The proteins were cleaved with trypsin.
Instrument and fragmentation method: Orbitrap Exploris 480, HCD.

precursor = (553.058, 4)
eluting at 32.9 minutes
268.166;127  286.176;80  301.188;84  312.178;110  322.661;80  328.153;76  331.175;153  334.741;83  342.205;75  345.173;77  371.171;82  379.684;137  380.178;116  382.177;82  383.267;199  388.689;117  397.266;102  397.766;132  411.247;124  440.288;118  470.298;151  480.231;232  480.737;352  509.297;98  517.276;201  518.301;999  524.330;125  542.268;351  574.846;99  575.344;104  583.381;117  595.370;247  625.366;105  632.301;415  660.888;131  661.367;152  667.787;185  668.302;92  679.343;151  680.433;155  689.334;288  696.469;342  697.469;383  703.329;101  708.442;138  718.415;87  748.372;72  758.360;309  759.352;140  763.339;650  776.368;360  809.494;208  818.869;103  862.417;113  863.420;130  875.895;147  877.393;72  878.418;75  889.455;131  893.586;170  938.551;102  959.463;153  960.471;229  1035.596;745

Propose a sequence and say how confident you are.
  ARAENFSLATLPETLALVHR - confident

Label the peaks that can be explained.
268.17: internal-LAT-18
286.18: internal-LAT
312.18: y(2)
328.15: internal-PET
345.17: b(6)^2+
379.68: b(7)-18^2+
380.18: b(7)-17^2+
388.69: b(7)^2+
411.25: y(3)
509.30: y(9)-18^2+
518.30: y(9)^2+
524.33: y(4)
542.27: b(5)
574.85: y(10)^2+
575.34: y(10)^2+ isotope
595.37: y(5)
625.37: y(11)^2+
660.89: y(12)^2+
661.37: y(18)^3+
689.33: b(6)
708.44: y(6)
748.37: a(7)
758.36: b(7)-18
759.35: b(7)-17
776.37: b(7)
809.49: y(7)
889.46: b(8)
938.55: y(8)
1035.60: y(9)
Probably mixed in: LLKDLLPVMDNLDR [z=3] - b(4) 470.30, y(4) 517.28, b(5) 583.38, y(5) 632.30, b(6) 696.47, y(6) 763.34, y(8) 959.46